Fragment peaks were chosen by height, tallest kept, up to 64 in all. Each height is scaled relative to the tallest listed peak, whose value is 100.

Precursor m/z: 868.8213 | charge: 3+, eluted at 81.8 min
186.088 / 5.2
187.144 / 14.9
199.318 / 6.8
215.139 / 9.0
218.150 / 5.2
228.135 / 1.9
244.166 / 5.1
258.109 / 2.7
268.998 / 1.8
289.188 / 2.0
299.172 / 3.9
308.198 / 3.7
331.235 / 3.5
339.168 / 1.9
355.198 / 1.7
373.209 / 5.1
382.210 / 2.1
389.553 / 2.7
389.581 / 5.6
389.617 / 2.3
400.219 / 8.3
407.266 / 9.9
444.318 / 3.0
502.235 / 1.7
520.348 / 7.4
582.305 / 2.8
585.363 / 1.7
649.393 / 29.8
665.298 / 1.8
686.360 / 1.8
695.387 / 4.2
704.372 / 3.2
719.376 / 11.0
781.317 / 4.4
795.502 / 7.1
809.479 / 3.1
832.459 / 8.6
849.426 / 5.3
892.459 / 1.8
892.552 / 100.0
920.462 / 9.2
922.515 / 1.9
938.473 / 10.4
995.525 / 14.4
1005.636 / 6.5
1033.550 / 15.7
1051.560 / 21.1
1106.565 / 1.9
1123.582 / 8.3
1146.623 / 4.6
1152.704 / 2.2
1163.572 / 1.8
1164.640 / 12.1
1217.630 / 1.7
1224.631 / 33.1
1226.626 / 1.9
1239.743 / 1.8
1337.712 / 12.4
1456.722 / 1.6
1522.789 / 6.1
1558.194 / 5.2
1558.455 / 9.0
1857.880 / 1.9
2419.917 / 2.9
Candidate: EQVPHLYALLNSSFIPPLVIEPK (0.99)
Formula: C124H194N28O33
Theoretical neutral mass: 2603.4363 Da
Error: +2.2 ppm
Share of listed intensity explained: 57%
Cleavages seen: 13 of 22
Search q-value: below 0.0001
Neutral mass: 2603.442 Da
Residues whose order the peaks leave open: E1-Q2, V3-L6, Y7-A8, N11-S12, P17-L18, V19-I20, P22-K23
Labelled peaks: 244.17 is y_2 | 373.21 is y_3 | 585.36 is y_5 | 795.50 is y_7 | 892.55 is y_8 | 1005.64 is y_9 | 1152.70 is y_10 | 1239.74 is y_11 | 258.11 is b_2 | 704.37 is b_6 | 938.47 is b_8 | 1051.56 is b_9 | 1164.64 is b_10 | 355.20 is y_3-H2O | 339.17 is b_3-H2O | 686.36 is b_6-H2O | 849.43 is b_7-H2O | 920.46 is b_8-H2O | 1033.55 is b_9-H2O | 1146.62 is b_10-H2O | 228.14 is internal QV | 308.20 is internal IPP | 407.27 is internal PPLV | 520.35 is internal PPLVI | 582.31 is internal PHLYA | 649.39 is internal PPLVIE | 695.39 is internal PHLYAL
Apparently also in the isolation window: TLGQITQYLC[Carbamidomethyl]DIIAK [z=2] - 215.14 is b_2 | 218.15 is y_2 | 331.24 is y_3 | 400.22 is b_4 | 444.32 is y_4 | 719.38 is y_6 | 832.46 is y_7 | 995.53 is y_8 | 1123.58 is y_9 | 1224.63 is y_10 | 1337.71 is y_11 | 1522.79 is y_13

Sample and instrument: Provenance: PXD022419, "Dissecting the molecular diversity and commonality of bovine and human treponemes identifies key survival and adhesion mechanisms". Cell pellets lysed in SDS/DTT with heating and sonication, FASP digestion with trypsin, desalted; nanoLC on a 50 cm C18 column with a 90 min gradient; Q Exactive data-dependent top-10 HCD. Recorded for this sample: organism: Treponema phagedenis; material: cell pellet. The sample was digested using trypsin. For these measurements the instrument was Q Exactive.